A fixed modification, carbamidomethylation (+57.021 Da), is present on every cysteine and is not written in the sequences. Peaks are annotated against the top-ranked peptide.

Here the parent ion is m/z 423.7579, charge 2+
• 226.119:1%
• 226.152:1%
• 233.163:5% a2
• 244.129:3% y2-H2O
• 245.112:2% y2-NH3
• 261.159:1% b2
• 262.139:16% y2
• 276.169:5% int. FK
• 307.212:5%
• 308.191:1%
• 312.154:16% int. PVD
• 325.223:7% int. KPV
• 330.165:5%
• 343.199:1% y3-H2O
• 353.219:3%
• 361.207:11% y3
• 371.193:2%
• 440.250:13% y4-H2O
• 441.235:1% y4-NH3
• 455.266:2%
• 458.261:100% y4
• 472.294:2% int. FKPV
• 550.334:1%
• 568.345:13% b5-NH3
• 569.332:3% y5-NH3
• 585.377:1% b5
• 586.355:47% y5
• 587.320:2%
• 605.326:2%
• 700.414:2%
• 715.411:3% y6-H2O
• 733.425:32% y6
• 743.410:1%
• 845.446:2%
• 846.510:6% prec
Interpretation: LFKPVDK (near certain)
Precursor mass error: +0.2 ppm; Bonds covered: 5 of 6; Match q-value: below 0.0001; Source protein: Zinc metalloprotease (CCNA_03619, A0A0H3CCN8); Observed mass: 845.501 Da; Order taken from the database: D6-K7

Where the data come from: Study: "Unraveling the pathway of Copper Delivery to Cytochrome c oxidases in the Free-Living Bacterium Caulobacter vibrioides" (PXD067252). Sampled organism(s): Caulobacter vibrioides NA1000. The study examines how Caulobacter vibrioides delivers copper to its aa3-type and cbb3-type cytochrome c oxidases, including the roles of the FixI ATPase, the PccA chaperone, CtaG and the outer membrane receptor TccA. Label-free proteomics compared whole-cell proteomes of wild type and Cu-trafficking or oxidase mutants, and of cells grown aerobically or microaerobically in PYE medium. Recorded for this sample: strain: NA1000; material: whole cells. Proteolysis was carried out with trypsin. The peptides were measured on timsTOF Pro.